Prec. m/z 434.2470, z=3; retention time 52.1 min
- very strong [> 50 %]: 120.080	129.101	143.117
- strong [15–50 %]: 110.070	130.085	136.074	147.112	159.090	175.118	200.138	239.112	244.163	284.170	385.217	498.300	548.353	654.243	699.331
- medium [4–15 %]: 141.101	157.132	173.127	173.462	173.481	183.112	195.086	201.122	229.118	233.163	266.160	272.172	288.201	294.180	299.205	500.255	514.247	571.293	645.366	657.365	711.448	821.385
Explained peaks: 147.112 -> y1 +K | 284.170 -> y2 +H | 385.217 -> y3 +T | 498.300 -> y4 +I | 645.366 -> y5 +F | 299.205 -> b2 +(cam)-IK | 129.101 -> y1-H2O | 130.085 -> y1-NH3 | 266.160 -> y2-H2O | 141.101 -> b2-H2O++ | 143.117 -> a1 | 201.122 -> LD-CO internal | 229.118 -> LD internal | 239.112 -> TH internal | 110.070 -> imm H | 120.080 -> imm F
ID: (cam)-IKLDEFITHK
Probability correct: 65%
Also possible: IK(cam)LDEFITHK - 5%; anything else - 30%
Same sequence; the site is what is uncertain.
Measured neutral mass: 1299.719 Da

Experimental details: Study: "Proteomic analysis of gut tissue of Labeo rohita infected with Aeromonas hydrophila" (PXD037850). The sample analysed here came from Labeo rohita. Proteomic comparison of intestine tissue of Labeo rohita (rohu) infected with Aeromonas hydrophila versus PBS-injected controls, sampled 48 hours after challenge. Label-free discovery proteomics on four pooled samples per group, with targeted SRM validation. Proteins were cut into peptides with trypsin. Instrument: Orbitrap Fusion, HCD.